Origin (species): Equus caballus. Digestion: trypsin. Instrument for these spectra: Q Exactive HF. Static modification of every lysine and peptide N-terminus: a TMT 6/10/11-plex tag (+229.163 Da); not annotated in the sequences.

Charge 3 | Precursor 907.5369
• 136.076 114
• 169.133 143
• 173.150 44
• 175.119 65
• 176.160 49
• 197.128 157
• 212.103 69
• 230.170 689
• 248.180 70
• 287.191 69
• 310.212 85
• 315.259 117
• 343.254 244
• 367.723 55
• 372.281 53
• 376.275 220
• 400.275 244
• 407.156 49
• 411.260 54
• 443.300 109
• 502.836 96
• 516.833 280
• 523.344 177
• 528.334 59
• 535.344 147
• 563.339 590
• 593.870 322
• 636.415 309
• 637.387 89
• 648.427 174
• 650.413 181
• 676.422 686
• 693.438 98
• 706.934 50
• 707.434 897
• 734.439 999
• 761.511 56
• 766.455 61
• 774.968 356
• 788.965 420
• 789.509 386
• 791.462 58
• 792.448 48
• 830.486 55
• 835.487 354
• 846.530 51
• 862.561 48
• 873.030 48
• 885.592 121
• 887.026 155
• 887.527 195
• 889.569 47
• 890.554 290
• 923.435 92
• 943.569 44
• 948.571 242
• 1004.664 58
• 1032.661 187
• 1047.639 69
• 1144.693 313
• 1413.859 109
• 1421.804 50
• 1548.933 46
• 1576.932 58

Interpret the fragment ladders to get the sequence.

Since the precursor at m/z 907.5369 has charge 3+, its neutral mass is 2719.589 Da.

y-ion ladder, read starting at the C-terminus, from H2O plus a proton (19.018):
y1 376.275: +357.257 = K(+229.16)
y2 523.344: +147.069 = F
y3 637.387: +114.043 = N
y4 734.439: +97.052 = P
y5 835.487: +101.048 = T
y6 948.571: +113.084 = L/I
y7 1047.639: +99.068 = V
y8 1144.693: +97.054 = P
y10 1421.804: +277.111 = a mass that would fit N + Y
Step from the last y ion to MH+: 1298.79 = residues left unassigned

The b ladder begins at 1.007 (a proton) and is read from the N-terminus:
b1 287.191: +286.184 = G with the terminal +229.16
b2 400.275: +113.084 = L/I
b3 528.334: +128.059 = Q
b4 885.592: +357.258 = K(+229.16)
b5 1032.661: +147.069 = F
b 1413.859: +381.198 = residues left unassigned
b 1576.932: +163.073 = Y

From b 1032.661, y 1421.804 and the neutral mass: 267.14 = residues left unassigned
From b 1413.859, y 1421.804 and the neutral mass: 114.06 = N

Reading, N- to C-terminus: GLQKF{267.14}NYPVLTPNFK (unresolved stretches are given as masses). Leu and Ile weigh the same, so both are written L.

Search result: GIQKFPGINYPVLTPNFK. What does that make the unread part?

Gap 267.14 -> PGI (267.158)
Calculated mass 2719.603 Da; observed 2719.589 Da.

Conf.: almost certain
Labelled peaks:
  376.28 y1
  523.34 y2
  637.39 y3
  734.44 y4
  367.72 y4²⁺
  835.49 y5
  948.57 y6
  1047.64 y7
  1144.69 y8
  1421.80 y10
  287.19 b1
  400.28 b2
  528.33 b3
  885.59 b4
  443.30 b4²⁺
  1032.66 b5
  516.83 b5²⁺
  593.87 b7²⁺
  650.41 b8²⁺
  1413.86 b9
  707.43 b9²⁺
  1576.93 b10
  788.97 b10²⁺
  887.03 b12²⁺
  943.57 b13²⁺
  372.28 a2
  1004.66 a5
  1548.93 a10
  169.13 int. PV-CO
  197.13 int. PV
  212.10 int. PN
  310.21 int. PVL
  411.26 int. PVLT
  136.08 Imm-Y
  230.17 tag ion
  887.53 b12²⁺ 13C